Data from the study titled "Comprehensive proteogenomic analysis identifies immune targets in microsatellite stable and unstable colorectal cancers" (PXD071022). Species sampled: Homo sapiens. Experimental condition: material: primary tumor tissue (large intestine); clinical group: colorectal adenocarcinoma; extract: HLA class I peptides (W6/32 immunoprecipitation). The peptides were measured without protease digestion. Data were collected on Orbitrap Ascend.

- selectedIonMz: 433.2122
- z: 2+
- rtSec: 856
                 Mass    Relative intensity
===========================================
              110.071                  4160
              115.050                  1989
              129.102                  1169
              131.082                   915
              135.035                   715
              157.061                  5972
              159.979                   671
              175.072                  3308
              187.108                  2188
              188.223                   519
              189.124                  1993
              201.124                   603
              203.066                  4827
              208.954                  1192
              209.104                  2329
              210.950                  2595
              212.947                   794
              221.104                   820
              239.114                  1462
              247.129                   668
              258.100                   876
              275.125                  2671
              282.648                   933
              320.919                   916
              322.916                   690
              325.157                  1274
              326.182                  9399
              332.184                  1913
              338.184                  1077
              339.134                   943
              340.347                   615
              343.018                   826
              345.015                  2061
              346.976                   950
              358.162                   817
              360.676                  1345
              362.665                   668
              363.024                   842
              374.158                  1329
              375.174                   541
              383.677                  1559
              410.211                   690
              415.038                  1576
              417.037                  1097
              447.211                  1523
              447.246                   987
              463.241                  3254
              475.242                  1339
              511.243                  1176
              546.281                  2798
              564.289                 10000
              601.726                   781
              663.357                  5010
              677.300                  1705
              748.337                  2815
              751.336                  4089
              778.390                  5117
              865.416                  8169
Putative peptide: SDVTHHAV 0.99
Modified residues: none | Monoisotopic mass: 864.4090 Da | Intensity explained: 63% | Bond coverage: 7 of 7 | From protein: E3 ubiquitin-protein ligase HECTD1 (HECTD1, Q9ULT8) | Location: 1720-1727 | Species: Homo sapiens | Observed mass: 864.410 Da | Residues the ladder does not order: none
Annotated peaks:
m/z 564.289: y5
m/z 326.182: y3
m/z 865.416: parent
m/z 778.390: y7
m/z 663.357: y6
m/z 203.066: b2
m/z 110.071: imm. H
m/z 175.072: a2
m/z 463.241: y4
m/z 748.337: b7
m/z 546.281: y5-H2O
m/z 275.125: internal-HH
m/z 209.104: internal-HA
m/z 189.124: y2
m/z 332.184: y6^2
m/z 677.300: b6
m/z 447.211: internal-THHA
m/z 239.114: internal-TH
m/z 475.242: internal-VTHH
m/z 338.184: internal-VTH
m/z 282.648: y5^2
m/z 221.104: internal-TH-H2O
m/z 247.129: internal-HH-CO
m/z 201.124: internal-VT